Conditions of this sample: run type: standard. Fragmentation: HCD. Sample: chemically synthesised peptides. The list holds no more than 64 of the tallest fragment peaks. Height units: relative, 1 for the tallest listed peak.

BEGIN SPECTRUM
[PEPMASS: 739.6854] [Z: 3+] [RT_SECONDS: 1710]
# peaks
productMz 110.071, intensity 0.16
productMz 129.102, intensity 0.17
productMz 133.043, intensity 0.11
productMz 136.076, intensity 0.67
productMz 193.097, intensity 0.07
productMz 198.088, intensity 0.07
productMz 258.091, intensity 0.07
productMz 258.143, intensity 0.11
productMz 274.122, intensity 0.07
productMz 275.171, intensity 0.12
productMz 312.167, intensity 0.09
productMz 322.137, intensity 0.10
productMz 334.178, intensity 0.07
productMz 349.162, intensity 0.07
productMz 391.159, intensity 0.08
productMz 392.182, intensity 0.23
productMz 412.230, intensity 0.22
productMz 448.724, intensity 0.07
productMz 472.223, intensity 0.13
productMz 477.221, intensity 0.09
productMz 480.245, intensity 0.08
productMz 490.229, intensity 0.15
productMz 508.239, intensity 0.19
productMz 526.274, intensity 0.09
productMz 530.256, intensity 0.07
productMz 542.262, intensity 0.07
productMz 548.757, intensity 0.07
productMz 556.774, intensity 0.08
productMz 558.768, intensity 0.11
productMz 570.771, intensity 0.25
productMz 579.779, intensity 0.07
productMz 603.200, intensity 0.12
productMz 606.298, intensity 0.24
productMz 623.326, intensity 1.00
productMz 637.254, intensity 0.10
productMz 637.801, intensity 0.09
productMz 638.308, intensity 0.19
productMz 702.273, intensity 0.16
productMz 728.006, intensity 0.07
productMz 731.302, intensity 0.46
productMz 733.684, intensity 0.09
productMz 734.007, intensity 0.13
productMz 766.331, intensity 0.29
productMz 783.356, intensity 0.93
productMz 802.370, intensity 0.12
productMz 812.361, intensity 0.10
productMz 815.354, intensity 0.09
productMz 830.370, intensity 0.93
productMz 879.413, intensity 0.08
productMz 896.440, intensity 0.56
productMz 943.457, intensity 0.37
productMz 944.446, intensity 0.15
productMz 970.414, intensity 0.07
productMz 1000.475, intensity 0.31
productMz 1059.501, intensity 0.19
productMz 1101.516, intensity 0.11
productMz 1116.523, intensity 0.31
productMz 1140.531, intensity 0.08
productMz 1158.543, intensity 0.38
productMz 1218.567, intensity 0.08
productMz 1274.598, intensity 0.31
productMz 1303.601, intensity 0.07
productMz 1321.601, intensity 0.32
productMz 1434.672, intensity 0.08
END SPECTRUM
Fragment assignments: y2 +QK at 275.171 | y3 +H at 412.230 | y4 +N at 526.274 | y5 +P at 623.326 | y5^2 at 312.167 | y6 +C[Carbamidomethyl] at 783.356 | y6^2 at 392.182 | y7 +I at 896.440 | y7^2 at 448.724 | y8 +Y at 1059.501 | y8^2 at 530.256 | y9 +G at 1116.523 | y9^2 at 558.768 | y11 +GT at 1274.598 | y11^2 at 637.801 | b6 at 731.302 | b7 +V at 830.370 | b8 +L at 943.457 | b9 +G at 1000.475 | b10 +T at 1101.516 | b11 +G at 1158.543 | b11^2 at 579.779 | b12 +Y at 1321.601 | y1-H2O at 129.102 | y2-NH3 at 258.143 | y5-NH3 at 606.298 | y6-NH3 at 766.331 | y7-NH3 at 879.413 | b7-H2O at 812.361 | b10-H2O^2 at 542.262 | b11-H2O at 1140.531 | b11-H2O^2 at 570.771 | b12-H2O at 1303.601 | precursor-H2O^3 at 733.684 | precursor-NH3^3 at 734.007 | internal PC[Carbamidomethyl] at 258.091 | internal IC[Carbamidomethyl] at 274.122 | internal TGY at 322.137 | internal GYI at 334.178 | internal PNH at 349.162 | internal PNHQ at 477.221 | internal PC[Carbamidomethyl]SEEV at 702.273 | imm. H at 110.071 | imm. C(cam) at 133.043 | imm. Y at 136.076
Candidate sequences:
- KPC[Carbamidomethyl]SEEVLGTGYIC[Carbamidomethyl]PNHQK: 99%
Intensity explained: 84%
Residues the ladder does not order: K1-E6, Q18-K19